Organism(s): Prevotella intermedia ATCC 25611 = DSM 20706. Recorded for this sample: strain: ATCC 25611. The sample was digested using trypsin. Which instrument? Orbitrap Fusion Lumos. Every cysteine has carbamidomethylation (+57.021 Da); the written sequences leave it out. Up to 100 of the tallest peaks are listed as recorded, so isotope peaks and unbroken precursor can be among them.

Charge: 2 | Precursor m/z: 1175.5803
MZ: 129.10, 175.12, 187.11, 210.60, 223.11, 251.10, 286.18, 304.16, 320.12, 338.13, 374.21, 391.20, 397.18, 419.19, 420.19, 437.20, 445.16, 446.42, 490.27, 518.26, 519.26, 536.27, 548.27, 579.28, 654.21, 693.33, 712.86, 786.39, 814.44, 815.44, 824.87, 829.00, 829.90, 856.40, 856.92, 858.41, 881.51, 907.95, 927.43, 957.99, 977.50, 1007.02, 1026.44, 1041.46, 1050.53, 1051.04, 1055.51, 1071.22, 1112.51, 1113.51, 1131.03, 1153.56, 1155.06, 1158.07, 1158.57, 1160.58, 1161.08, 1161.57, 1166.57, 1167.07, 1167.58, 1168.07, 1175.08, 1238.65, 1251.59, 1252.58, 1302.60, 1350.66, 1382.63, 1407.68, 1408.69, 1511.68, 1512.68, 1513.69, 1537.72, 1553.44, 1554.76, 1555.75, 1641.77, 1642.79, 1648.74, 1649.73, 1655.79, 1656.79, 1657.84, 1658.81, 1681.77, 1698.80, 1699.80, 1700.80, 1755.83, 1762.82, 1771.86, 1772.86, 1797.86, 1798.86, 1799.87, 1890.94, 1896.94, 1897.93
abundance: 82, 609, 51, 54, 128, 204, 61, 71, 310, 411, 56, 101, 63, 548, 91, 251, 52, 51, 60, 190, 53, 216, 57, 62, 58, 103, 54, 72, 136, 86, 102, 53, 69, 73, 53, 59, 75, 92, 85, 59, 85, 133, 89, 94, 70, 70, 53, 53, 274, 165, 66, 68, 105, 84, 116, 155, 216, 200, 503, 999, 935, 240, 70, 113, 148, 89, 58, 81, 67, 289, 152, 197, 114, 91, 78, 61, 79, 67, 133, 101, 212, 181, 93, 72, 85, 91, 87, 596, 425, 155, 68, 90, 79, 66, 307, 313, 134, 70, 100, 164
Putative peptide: SYSVVVGSFGVRANAYNFQER
Conf.: 99%
Also possible: none close
Mods: none | Calculated monoisotopic mass: 2349.1502 Da | Matched intensity: 74% | Bonds covered: 16 of 20 | Order not shown by the fragments: S1-Y2, G10-R12, F18-Q19
Annotation:
- 175.12: y1
- 187.11: internal SV
- 223.11: a2
- 251.10: b2
- 286.18: internal SVV
- 304.16: y2
- 320.12: b3-H2O
- 338.13: b3
- 391.20: internal VGSF
- 419.19: b4-H2O
- 420.19: b4-H2O iso1
- 437.20: b4
- 518.26: b5-H2O
- 519.26: b5-H2O iso1
- 536.27: b5
- 579.28: y4
- 693.33: y5
- 712.86: y12(2+)
- 786.39: y13(2+)
- 829.90: y14(2+)
- 856.40: y6
- 858.41: y15(2+)
- 907.95: y16(2+)
- 927.43: y7
- 1007.02: y18(2+)
- 1041.46: y8
- 1050.53: y19(2+)
- 1051.04: y19(2+) iso1
- 1112.51: y9
- 1113.51: y9 iso1
- 1166.57: precursor-H2O(2+)
- 1167.07: precursor-NH3(2+)
- 1167.58: precursor-NH3(2+) iso1
- 1168.07: precursor-NH3(2+) iso2
- 1238.65: b12
- 1251.59: y10-NH3
- 1252.58: y10-NH3 iso1
- 1350.66: y11-NH3
- 1407.68: y12-NH3
- 1408.69: y12-NH3 iso1
- 1554.76: y13-NH3
- 1555.75: y13-NH3 iso1
- 1641.77: y14-NH3
- 1642.79: y14-NH3 iso1
- 1657.84: b16
- 1658.81: y14
- 1698.80: y15-NH3
- 1699.80: y15-NH3 iso1
- 1700.80: y15-NH3 iso2
- 1771.86: b17
- 1772.86: b17 iso1
- 1797.86: y16-NH3
- 1798.86: y16-NH3 iso1
- 1799.87: y16-NH3 iso2
- 1896.94: y17-NH3
- 1897.93: y17-NH3 iso1